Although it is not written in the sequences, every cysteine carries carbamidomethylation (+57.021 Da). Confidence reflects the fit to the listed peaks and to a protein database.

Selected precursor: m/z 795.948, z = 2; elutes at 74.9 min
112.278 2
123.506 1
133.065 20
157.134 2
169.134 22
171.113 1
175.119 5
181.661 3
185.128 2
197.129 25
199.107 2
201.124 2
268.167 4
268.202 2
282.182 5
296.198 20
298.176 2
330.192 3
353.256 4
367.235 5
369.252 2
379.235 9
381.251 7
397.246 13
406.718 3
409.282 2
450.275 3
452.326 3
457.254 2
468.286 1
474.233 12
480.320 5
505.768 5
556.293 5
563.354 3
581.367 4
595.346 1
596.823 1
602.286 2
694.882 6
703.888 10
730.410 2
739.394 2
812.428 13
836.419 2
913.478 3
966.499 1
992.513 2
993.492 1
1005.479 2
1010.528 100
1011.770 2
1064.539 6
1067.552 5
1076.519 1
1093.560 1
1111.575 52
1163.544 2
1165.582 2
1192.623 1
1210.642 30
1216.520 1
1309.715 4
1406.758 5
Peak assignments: y9 (1010.528); y10 (1111.575); y11 (1210.642); int PV (197.129); int PV-28 (169.134); int PVV (296.198); int PVVT (397.246); y7 (812.428); y4 (474.233); y13(2+) (703.888); b4 (381.251); y13-18(2+) (694.882); b3 (282.182); b5 (480.320); y10(2+) (556.293); y1 (175.119); y9(2+) (505.768); int APVV (367.235); y13 (1406.758); int APV (268.167); y12 (1309.715); a4 (353.256); b6 (581.367); y8 (913.478); b6-18 (563.354); a5 (452.326); y7(2+) (406.718); int VT (201.124); y9-18 (992.513); a2 (157.134); b2 (185.128); int VTP (298.176); int TP (199.107); y5 (602.286); y11-18(2+) (596.823); int PVVTPT (595.346); y10-18 (1093.560); int TP-28 (171.113)
Putative peptide: IAPVVTPTPLQPSDR
Certainty: 99%
PTMs: none
Theoretical neutral mass: 1589.8777 Da
Matched intensity: 83%
Bond coverage: 10 of 14
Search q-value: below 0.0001
Source protein: L-threonine dehydratase biosynthetic IlvA (ilvA, P9WG95)
Protein positions: 29-43
Organism: Mycobacterium tuberculosis
Measured neutral mass: 1589.881 Da
Stretches of unproven order: I1-A2, P9-L10, P12-D14

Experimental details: Biological source: Mycobacterium tuberculosis H37Rv. Proteolysis was carried out with trypsin. The experiment used Orbitrap Eclipse as its mass spectrometer.